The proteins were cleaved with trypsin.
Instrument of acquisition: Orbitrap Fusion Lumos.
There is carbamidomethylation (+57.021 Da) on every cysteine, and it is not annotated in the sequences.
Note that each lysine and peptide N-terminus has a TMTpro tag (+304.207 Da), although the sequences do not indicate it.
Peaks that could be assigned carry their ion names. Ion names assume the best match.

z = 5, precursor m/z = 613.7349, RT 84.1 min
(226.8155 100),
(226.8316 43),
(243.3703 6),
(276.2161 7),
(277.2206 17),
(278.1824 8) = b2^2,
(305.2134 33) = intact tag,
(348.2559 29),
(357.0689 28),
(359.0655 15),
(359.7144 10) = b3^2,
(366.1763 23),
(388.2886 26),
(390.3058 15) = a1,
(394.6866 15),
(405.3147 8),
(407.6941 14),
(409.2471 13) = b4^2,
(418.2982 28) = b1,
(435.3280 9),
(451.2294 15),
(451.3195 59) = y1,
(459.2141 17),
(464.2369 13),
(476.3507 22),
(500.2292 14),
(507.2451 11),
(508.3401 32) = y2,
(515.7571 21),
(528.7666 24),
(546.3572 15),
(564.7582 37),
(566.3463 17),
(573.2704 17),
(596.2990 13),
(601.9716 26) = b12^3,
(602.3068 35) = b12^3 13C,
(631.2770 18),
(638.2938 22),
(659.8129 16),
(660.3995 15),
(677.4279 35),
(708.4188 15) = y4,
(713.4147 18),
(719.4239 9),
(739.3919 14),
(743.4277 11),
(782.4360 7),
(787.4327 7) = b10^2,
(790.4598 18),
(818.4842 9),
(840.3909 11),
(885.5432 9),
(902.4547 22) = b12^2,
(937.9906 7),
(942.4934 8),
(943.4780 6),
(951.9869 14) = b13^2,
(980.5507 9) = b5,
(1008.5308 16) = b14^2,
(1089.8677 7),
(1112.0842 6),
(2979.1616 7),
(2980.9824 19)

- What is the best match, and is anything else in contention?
  LHYVYPYPHVDDVIPLMAEGK
Estimated confidence: 0.99
Could also be: n/a

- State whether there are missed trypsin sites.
  None present.